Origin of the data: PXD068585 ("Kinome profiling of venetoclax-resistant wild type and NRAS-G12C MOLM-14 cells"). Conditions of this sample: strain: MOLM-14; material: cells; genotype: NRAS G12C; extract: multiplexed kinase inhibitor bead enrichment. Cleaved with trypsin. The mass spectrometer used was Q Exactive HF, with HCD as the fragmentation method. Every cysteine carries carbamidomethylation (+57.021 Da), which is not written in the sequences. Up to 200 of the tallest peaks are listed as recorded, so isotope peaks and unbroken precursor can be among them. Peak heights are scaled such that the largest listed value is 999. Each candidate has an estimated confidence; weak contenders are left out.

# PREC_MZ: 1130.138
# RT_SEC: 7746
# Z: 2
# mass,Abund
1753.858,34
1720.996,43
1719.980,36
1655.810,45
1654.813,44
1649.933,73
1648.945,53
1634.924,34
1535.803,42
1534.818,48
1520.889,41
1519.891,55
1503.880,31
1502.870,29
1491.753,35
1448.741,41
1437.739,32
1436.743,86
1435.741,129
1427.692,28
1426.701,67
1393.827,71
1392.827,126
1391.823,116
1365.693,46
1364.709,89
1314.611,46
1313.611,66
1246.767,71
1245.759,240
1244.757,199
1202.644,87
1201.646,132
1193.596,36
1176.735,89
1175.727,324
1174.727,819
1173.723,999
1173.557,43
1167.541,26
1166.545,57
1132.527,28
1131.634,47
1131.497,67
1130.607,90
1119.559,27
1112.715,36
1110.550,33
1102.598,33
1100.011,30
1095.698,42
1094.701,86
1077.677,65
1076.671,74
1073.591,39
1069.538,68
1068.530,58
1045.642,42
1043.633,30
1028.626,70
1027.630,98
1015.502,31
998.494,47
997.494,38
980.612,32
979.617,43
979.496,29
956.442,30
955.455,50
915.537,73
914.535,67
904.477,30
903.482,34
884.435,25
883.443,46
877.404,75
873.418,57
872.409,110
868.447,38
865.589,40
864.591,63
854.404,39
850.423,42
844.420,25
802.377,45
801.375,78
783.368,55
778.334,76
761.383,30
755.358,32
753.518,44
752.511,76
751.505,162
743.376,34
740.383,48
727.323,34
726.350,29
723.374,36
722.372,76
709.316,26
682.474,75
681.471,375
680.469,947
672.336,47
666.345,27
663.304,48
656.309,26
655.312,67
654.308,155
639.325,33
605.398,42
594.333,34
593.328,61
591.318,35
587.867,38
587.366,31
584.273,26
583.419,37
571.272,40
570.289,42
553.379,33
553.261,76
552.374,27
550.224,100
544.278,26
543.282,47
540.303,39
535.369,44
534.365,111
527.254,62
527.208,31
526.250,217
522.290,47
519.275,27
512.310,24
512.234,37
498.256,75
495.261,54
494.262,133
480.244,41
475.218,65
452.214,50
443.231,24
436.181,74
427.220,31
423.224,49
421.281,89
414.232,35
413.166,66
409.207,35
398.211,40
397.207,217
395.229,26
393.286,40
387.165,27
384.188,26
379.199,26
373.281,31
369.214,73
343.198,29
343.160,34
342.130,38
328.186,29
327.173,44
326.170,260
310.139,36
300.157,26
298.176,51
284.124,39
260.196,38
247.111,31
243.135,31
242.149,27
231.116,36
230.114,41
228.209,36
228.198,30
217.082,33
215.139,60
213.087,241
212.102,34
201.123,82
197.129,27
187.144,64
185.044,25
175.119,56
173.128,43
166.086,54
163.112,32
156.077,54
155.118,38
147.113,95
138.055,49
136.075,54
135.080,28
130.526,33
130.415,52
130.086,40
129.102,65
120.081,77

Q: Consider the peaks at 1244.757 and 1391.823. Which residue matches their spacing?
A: The gap comes to 147.066. The residue that fits is phenylalanine (F), residue mass 147.068.

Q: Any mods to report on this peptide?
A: Nope.

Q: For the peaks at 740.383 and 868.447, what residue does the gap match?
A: Spacing 128.064 -> glutamine (Q), residue mass 128.059.

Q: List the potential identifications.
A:
  TLPDLAEQFAPPDIAPPLLIK, probability 99%

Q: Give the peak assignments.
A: imm F 120.081, y1-18 129.102, y1-17 130.086, y1 147.113, a2 187.144, b2-18 197.129, internal PD 213.087, b2 215.139, y2 260.196, internal DLA 300.157, internal PPD 310.139, internal LPD 326.170, internal LPD 13C 327.173, y3 373.281, internal PDLA 397.207, internal PDLA 13C 398.211, b4-18 409.207, internal PPLL 421.281, internal PPDI 423.224, b4 427.220, internal PPDIA 494.262, internal PPDIA 13C 495.261, a5 512.310, b5-18 522.290, internal PDLAE 526.250, internal PDLAE 13C 527.254, internal PPLLI 534.365, internal PPLLI 13C 535.369, b5 540.303, y5 583.419, y11^2+ 587.366, y11^2+ 13C 587.867, b6-18 593.328, b6-18 13C 594.333, internal PDLAEQ 654.308, internal PDLAEQ 13C 655.312, y6 680.469, y6 13C 681.471, y6 13C2 682.474, b7-18 722.372, b7-18 13C 723.374, b7 740.383, y7 751.505, y7 13C 752.511, y7 13C2 753.518, b8-18 850.423, y8 864.591, y8 13C 865.589, b8 868.447, y9 979.617, y9 13C 980.612, b9-18 997.494, b9-17 998.494, b9 1015.502, b10-18 1068.530, b10-18 13C 1069.538, y10 1076.671, y10 13C 1077.677, y11 1173.723, y11 13C 1174.727, y11 13C2 1175.727, y11 13C3 1176.735, y12 1244.757, y12 13C 1245.759, y12 13C2 1246.767, y13 1391.823, y13 13C 1392.827, y13 13C2 1393.827, b14-17 1491.753, y14-17 1502.870, y14-17 13C 1503.880, y14 1519.891, y14 13C 1520.889, y15 1648.945, y16 1719.980, y16 13C 1720.996

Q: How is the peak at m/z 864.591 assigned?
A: The peak at m/z 864.591 belongs to y8, i.e. the last 8 residues (IAPPLLIK), charge 1+.